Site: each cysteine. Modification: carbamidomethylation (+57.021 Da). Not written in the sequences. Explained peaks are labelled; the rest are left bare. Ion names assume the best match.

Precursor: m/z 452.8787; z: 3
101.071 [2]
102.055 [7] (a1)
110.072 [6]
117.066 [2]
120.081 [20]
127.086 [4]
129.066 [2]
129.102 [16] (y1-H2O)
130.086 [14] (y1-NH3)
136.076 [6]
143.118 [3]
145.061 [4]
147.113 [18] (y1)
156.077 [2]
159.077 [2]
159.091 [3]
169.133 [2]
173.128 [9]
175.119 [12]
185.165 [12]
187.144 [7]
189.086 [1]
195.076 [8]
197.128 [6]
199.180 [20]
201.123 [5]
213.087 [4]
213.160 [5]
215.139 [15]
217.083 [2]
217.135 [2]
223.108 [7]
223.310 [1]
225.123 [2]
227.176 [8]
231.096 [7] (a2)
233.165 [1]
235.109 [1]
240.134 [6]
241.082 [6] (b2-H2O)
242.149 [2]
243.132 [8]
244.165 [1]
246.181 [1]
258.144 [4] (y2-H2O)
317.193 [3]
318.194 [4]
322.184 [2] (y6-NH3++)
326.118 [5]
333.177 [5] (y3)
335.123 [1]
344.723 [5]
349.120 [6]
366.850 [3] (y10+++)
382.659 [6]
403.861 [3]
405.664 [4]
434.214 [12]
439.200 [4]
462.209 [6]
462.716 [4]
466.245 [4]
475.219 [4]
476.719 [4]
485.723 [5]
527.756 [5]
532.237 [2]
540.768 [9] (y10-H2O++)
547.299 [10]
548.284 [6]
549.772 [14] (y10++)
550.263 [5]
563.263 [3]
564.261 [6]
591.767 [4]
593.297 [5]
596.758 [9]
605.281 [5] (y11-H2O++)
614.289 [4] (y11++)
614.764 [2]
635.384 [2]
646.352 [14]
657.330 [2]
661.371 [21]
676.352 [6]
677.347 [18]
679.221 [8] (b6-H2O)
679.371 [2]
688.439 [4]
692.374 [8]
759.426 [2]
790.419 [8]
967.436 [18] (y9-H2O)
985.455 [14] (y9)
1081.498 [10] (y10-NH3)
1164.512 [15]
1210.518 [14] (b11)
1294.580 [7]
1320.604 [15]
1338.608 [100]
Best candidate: EELGTELLTGEK, carrying a calcium ion in place of two protons (+37.947 Da) at an undetermined site (prob. 90%)
Measured neutral mass: 1355.614 Da

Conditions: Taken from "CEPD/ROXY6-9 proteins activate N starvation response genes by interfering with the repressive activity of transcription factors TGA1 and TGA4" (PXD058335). This sample is of Arabidopsis thaliana origin. The sample: strain: Col-0; material: root; treatment: biotin 150 µM, 1 h; extract: streptavidin pull-down of biotinylated proteins. The peptides come from proteins digested with trypsin. The mass spectrometer was Q Exactive HF. Multiply charged fragments may be listed at their singly charged m/z, since the data were charge-deconvoluted.